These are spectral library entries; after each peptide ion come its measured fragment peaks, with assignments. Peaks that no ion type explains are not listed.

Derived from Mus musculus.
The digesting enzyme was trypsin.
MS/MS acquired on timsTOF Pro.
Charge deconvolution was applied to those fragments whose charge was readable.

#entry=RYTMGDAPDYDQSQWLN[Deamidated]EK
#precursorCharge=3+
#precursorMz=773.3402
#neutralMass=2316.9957
n;m/z;Intensity;annotation
1;258.140;5;y2-H2O+
2;276.154;15;y2+
3;331.127;4;DQS internal
4;391.180;43;y3+
5;486.255;5;y4-H2O+
6;504.264;23;y4+
7;552.269;5;b4+
8;672.334;5;y5-H2O+
9;690.345;20;y5+
10;698.285;9;b12-H2O++
11;724.312;26;b6+
12;753.330;6;y12-H2O++
13;795.344;100;b7+
14;814.838;16;b14++
15;818.412;8;y6+
16;905.438;37;y7+
17;964.426;8;b16++
18;1007.422;29;b9+
19;1015.482;9;y8-H2O+
20;1016.470;4;y8-NH3+
21;1033.489;13;y8+
22;1131.501;5;y9-NH3+
23;1148.525;6;y9+
24;1170.503;6;b10+
25;1523.676;46;y12+
26;1611.668;15;b14-NH3+
27;1814.752;16;b15+
$$$$
Confidence in the match: almost certain, 99%